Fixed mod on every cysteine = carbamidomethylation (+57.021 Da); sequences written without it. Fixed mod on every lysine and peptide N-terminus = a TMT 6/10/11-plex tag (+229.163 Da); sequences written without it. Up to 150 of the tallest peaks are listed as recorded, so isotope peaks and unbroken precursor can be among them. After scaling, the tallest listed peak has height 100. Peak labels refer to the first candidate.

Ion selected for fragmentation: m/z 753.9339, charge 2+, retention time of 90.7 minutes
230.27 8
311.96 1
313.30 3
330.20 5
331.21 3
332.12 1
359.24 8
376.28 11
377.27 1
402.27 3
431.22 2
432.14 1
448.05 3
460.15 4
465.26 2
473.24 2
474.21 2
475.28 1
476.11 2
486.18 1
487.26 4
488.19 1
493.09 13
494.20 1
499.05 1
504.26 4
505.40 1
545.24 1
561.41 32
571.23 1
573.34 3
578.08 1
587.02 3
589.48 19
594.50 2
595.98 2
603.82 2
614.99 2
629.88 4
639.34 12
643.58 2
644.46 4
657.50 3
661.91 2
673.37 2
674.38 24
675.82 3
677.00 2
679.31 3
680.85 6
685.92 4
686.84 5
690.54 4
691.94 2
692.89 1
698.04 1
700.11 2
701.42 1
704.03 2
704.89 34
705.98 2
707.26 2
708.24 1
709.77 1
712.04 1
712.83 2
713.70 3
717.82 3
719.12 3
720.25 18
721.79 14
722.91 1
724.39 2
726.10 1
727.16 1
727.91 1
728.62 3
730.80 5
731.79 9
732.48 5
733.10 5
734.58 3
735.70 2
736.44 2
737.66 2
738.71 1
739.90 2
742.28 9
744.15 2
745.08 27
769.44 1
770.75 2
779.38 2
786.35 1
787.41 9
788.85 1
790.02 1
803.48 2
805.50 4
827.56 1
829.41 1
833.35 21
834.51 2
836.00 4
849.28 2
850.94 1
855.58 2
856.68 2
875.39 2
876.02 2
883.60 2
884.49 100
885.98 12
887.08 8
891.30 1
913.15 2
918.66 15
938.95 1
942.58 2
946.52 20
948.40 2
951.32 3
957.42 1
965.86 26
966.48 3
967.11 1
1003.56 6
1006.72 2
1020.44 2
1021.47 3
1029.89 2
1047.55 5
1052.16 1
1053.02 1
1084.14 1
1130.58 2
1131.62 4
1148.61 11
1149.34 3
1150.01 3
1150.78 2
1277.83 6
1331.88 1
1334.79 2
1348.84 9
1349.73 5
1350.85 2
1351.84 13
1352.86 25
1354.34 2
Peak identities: y1 +K at 376.28 | y2 +Q at 504.26 | y3 +G at 561.41 | y4 +L at 674.38 | y5 +I at 787.41 | y6 +M at 918.66 | y7 +Q[Deamidated] at 1047.55 | y8 +T at 1148.61 | b2 +ET at 460.15 | b3 +Q[Deamidated] at 589.48 | b4 +M at 720.25 | b5 +I at 833.35 | b6 +L at 946.52 | b7 +G at 1003.56 | y2-NH3 at 487.26 | y4-NH3 at 657.50 | precursor-H2O++ at 745.08 | y1 iso1 at 377.27 | y2-NH3 iso1 at 488.19 | y2 iso1 at 505.40 | b5 iso1 at 834.51
Interpretation: ETQ[Deamidated]MILGQK (0.99)
Modifications: deamidation on Q3
Calculated monoisotopic mass: 1505.8529 Da
Precursor mass error: +0.2 ppm
Share of listed intensity explained: 30%
Organism: Paratrimastix pyriformis
Observed mass: 1505.853 Da

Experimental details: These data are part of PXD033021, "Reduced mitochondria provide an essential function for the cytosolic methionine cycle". Sample organism: Paratrimastix pyriformis. Proteins were cut into peptides with trypsin. Data were collected with CID fragmentation on Orbitrap Fusion. Fragments were measured at unit resolution, so match them within 0.5 m/z.